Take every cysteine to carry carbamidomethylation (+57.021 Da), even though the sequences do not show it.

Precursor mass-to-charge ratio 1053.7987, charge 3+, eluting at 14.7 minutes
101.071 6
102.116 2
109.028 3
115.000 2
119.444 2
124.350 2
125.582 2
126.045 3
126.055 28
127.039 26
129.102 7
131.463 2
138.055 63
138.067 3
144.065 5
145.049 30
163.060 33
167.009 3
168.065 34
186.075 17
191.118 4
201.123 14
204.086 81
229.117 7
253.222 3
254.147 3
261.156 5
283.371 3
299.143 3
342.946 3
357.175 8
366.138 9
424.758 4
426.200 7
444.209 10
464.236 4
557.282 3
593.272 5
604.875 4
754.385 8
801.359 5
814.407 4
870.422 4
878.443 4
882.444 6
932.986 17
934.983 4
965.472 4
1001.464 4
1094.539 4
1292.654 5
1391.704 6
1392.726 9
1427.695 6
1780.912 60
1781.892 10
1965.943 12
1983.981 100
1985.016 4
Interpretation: DLQSLEDILHQVEN[+1378.4757]K
Confidence: probable, 90%
Close rivals: none
PTMs: an N-glycan of composition HexNAc2Hex6 on N14
Matched intensity: 63%
Bond coverage: 9 of 14
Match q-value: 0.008
Precursor neutral mass: 3158.374 Da
Order taken from the database: D1-L2, E6-D7, H10-Q11, N14-K15
Fragment assignments: 1983.98 Y1+ | 204.09 HexNAc oxonium | 138.06 HexNAc fragment oxonium | 1780.91 Y0+ | 168.07 HexNAc-2H2O oxonium | 186.08 HexNAc-H2O oxonium | 201.12 a2+ | 444.21 b4+ | 366.14 HexHexNAc oxonium | 357.18 b3+ | 754.39 y6+ | 426.20 b4-H2O+ | 129.10 y1-H2O+ | 229.12 b2+ | 1391.70 b12+ | 101.07 Q immonium | 1292.65 b11+ | 261.16 y2+ | 144.07 HexNAc fragment oxonium | 801.36 b7+ | 557.28 b5+

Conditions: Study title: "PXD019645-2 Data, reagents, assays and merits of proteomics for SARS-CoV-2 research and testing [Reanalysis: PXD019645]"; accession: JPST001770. The sample was digested using trypsin. The data come from Orbitrap Fusion Lumos.